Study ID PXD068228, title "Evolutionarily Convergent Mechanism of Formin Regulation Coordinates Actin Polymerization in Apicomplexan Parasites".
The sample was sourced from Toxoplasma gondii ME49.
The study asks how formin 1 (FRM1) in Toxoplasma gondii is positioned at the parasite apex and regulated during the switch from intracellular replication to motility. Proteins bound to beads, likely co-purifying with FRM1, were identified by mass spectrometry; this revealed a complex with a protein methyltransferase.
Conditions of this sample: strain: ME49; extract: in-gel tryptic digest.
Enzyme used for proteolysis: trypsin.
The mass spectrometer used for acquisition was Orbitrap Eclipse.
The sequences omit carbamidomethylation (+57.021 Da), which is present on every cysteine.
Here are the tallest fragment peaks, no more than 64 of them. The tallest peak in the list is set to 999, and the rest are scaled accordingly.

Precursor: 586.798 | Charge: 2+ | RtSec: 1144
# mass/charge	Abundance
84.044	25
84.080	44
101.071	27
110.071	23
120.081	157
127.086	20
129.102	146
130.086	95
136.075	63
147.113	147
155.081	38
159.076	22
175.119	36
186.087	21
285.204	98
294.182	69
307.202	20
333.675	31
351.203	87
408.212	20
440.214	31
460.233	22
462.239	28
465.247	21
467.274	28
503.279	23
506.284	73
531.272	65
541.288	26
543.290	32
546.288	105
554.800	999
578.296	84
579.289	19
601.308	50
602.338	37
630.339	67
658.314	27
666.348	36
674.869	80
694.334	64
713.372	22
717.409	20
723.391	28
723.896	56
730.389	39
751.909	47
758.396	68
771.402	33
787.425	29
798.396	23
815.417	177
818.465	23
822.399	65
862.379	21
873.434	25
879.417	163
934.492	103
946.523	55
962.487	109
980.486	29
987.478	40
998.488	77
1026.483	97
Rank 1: RGVM[Oxidation]AYQGFK
Posterior probability: 0.99
PTMs: oxidation on M4
Taxon: Toxoplasma gondii
Residues whose order the peaks leave open: R1-M4
Peak identities: prec-CH4SO^2+ 554.800, b8-CH4SO 815.417, b8 879.417, immonium F 120.081, y1 147.113, y1-H2O 129.102, b9-CH4SO 962.487, a3 285.204, b9 1026.483, y1-NH3 130.086, y3 351.203, a9 998.488, y2 294.182, b7-CH4SO 758.396, b6-CH4SO 630.339, b7 822.399, b5 531.272, b6 694.334, immonium Y 136.075, immonium K-NH3 84.080, b8^2+ 440.214, b5-CH4SO 467.274, y4-NH3 462.239, immonium Q 101.071, immonium Q-NH3 84.044, a5 503.279, b4 460.233